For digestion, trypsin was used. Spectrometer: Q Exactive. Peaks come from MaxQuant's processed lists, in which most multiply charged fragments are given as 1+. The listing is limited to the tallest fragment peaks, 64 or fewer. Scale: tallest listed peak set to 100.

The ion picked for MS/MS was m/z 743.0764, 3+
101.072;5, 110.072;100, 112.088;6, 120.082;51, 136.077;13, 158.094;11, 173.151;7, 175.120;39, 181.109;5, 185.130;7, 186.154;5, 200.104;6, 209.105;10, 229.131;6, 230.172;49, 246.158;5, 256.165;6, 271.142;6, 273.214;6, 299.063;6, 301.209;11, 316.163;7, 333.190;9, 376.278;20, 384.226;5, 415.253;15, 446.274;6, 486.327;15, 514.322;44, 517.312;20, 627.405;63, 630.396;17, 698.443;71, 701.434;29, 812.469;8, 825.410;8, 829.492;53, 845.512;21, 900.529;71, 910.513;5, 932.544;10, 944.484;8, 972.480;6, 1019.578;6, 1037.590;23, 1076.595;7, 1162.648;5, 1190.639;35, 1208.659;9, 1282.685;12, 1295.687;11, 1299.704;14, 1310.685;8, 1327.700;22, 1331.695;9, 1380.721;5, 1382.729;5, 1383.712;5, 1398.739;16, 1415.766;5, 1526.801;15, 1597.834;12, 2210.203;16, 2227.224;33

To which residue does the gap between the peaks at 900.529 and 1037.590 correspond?
Here the gap is 137.061, a match for histidine (H) with its residue mass of 137.059.

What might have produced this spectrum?
(tmt)-AGGVLAFSSGNHAQAIALSAR, 99%

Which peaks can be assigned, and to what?
101.072 imm. Q; 110.072 imm. H; 112.088 imm. R-NH3; 120.082 imm. F; 158.094 y1-NH3; 175.120 y1; 181.109 int HA-CO; 185.130 int LA; 200.104 int AQ; 209.105 int HA; 229.131 y2-NH3; 230.172 tag ion; 246.158 y2; 256.165 int AIA; 271.142 int AQA; 273.214 a1; 301.209 b1; 316.163 y3-NH3; 333.190 y3; 384.226 int AQAI; 415.253 b3; 446.274 y4; 486.327 a4; 514.322 b4; 517.312 y5; 627.405 b5; 630.396 y6; 698.443 b6; 701.434 y7; 812.469 y8-NH3; 829.492 y8; 845.512 b7; 900.529 y9; 932.544 b8; 1019.578 b9; 1037.590 y10; 1076.595 b10; 1162.648 a11; 1190.639 b11; 1208.659 y12; 1295.687 y13; 1299.704 a12; 1310.685 b12-NH3; 1327.700 b12; 1380.721 b13-H2O; 1382.729 y14; 1398.739 b13; 1526.801 b14; 1597.834 b15; 2227.224 precursor

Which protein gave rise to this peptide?
Threo-3-hydroxy-L-aspartate ammonia-lyase (tdcB, Q0K3S3), residues 72 to 92.

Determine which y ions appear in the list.
y1, y2, y3, y4, y5, y6, y7, y8, y9, y10, y12, y13 and y14.

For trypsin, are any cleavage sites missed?
None were missed.